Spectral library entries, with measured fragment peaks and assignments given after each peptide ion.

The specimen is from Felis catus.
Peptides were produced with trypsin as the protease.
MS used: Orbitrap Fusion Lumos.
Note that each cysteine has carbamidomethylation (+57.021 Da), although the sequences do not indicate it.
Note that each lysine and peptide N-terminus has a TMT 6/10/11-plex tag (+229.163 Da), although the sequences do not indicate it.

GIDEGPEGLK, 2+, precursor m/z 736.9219
110.071(195)
110.694(79)
120.890(85)
133.416(82)
136.075(89)
175.118(118)
177.177(100)
178.237(590)
178.913(101)
213.318(112)
230.169(1000) [intact tag]
248.180(261)
286.851(124)
287.190(161) [b1]
372.279(170) [a2]
376.275(614) [y1]
393.232(117)
400.275(171) [b2]
433.017(125)
515.302(663) [b3]
546.379(436) [y3]
616.347(187) [a4]
644.340(240) [b4]
699.340(176)
701.366(194) [b5]
704.870(236)
727.908(162) [precursor-H2O(2+)]
772.473(163) [y5]
829.494(249) [y6]
857.536(142)
899.461(199) [a7]
927.462(227) [b7]
958.540(433) [y7]
1013.627(128)
1073.566(164) [y8]
1097.566(132) [b9]
1314.717(246)
1315.700(634)
1317.719(431)
1475.870(133)
1476.755(134)
Estimated probability: 99%

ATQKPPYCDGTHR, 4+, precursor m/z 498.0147
110.071(73) [immonium H]
133.042(18) [immonium C(cam)]
136.075(23) [immonium Y]
175.118(64) [y1]
178.237(21)
230.169(203) [intact tag]
233.127(19)
248.180(38)
265.659(18)
273.212(25) [a1]
301.207(26) [b1]
315.259(21)
330.180(21)
330.270(27)
343.254(80)
361.264(18)
376.275(52)
384.244(20) [b2-H2O]
402.254(18) [b2]
415.224(19)
419.282(37)
430.291(116)
435.283(21) [b4-H2O(2+)]
441.276(61)
443.787(28)
444.289(585) [b4(2+)]
444.750(60)
447.312(18)
452.790(32)
453.250(18)
458.784(78)
465.307(32)
466.301(1000)
467.789(35)
470.246(93) [y4]
476.620(29)
476.953(33)
490.790(20)
530.349(20)
539.802(17)
547.338(28)
551.737(18) [y9(2+)]
553.299(24)
553.801(32)
560.353(19)
585.273(66) [y5]
608.877(32)
609.378(33)
622.330(17)
622.871(31) [b7(2+)]
623.375(34) [b7(2+) iso1]
629.418(19)
631.394(18)
667.442(33)
667.943(37)
675.406(23)
702.444(20)
745.303(98) [y6]
773.471(17)
774.470(38)
776.481(19)
837.465(21)
908.363(34) [y7]
1005.419(53) [y8]
Estimated probability: 99%

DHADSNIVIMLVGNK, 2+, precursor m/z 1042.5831
101.946(198)
105.055(246)
108.426(234)
108.786(195)
109.286(218)
113.582(223)
124.419(257)
178.170(354)
178.241(669)
230.170(852) [intact tag]
281.745(365)
284.835(368)
337.664(372)
345.196(768) [b1]
362.688(376)
490.320(375) [y2]
525.293(403) [a3]
547.340(1000) [y3]
616.954(403)
668.321(575) [b4]
865.989(438)
869.391(515) [b6]
890.531(517) [y6]
965.465(371) [b7-NH3]
982.481(687) [b7]
1081.539(515) [b8]
1102.702(417) [y8]
1225.264(398)
Estimated probability: 99%

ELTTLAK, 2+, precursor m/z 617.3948
100.733(42)
108.142(49)
108.504(43)
110.071(202)
120.080(71)
122.975(59)
136.075(153)
136.589(70)
138.226(57)
149.127(53)
172.201(66)
175.118(176)
178.238(278)
196.964(62)
198.436(77)
210.157(93)
226.081(84)
230.080(158)
230.169(1000) [intact tag]
241.800(82)
248.180(143)
291.051(72)
331.217(123) [a1]
359.212(337) [b1]
376.275(634) [y1]
433.297(80)
444.301(82) [a2]
447.312(257) [y2]
463.306(94)
463.705(75)
472.296(214) [b2]
477.323(93)
529.325(97)
560.393(117) [y3]
573.342(148) [b3]
585.371(159)
585.836(188)
586.650(75)
595.379(182)
597.345(136)
608.390(171) [precursor-H2O(2+)]
609.615(81)
661.441(145) [y4]
674.390(222) [b4]
695.604(93)
762.490(166) [y5]
769.459(145) [b5-H2O]
783.441(98)
787.473(135) [b5]
797.459(102)
802.427(89)
858.506(121) [b6]
875.571(229) [y6]
937.420(98)
984.948(104)
1004.611(150)
1075.649(352)
1076.651(552)
1078.660(381)
Estimated probability: 99%

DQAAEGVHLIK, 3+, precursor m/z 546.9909
110.071(711) [immonium H]
120.080(55)
136.075(189)
175.118(125)
183.112(94)
219.112(53)
223.155(104) [HL-CO internal]
230.170(414) [intact tag]
248.180(58)
251.150(176) [HL internal]
276.166(395)
284.160(50)
308.168(72)
309.147(239)
370.254(429) [y4(2+)]
372.688(65)
376.212(97)
376.275(646) [y1]
391.194(64)
401.201(78)
402.744(68)
403.724(94)
447.312(77)
448.299(60) [y6(2+)]
458.742(49)
473.256(73) [b2]
487.306(257)
488.352(55)
489.359(934) [y2]
489.394(66)
494.370(53)
496.631(50)
505.266(153)
514.798(162)
514.841(309)
519.264(442) [b8(2+)]
544.291(158) [b3]
549.282(84)
575.806(133) [b9(2+)]
602.443(711) [y3]
615.328(141) [b4]
617.287(552)
622.375(70)
650.370(382)
673.395(92)
688.326(217)
705.362(53)
707.391(61)
721.395(48)
733.407(300)
739.501(185) [y4]
740.921(69)
744.372(242) [b5]
751.417(555)
789.373(432)
801.392(882) [b6]
850.492(56)
872.464(229) [a7]
900.460(1000) [b7]
933.524(78)
934.555(66)
951.528(51)
1020.418(47)
1561.373(51)
Estimated probability: 99%

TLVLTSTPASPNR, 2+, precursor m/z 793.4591
103.678(49)
105.281(50)
105.288(54)
109.611(61)
109.846(61)
110.071(47)
110.076(50)
112.197(49)
115.452(52)
116.510(57)
122.201(52)
139.596(60)
162.865(69)
173.148(76)
175.119(218) [y1]
209.491(81)
230.170(676) [intact tag]
240.572(79)
248.180(105)
331.217(169) [b1]
376.275(145)
416.941(100)
427.240(274)
444.301(316) [b2]
517.712(112)
533.316(128)
543.369(227) [b3]
641.338(124) [y6]
656.456(131) [b4]
694.323(1000)
729.410(131)
761.408(124)
761.895(235)
771.446(114)
784.449(156) [precursor-H2O(2+)]
930.462(151) [y9]
936.484(112)
1043.540(188) [y10]
1106.268(92)
1142.611(209) [y11]
1241.611(248)
1255.692(139) [y12]
1322.516(108)
1429.768(119)
Estimated probability: 99%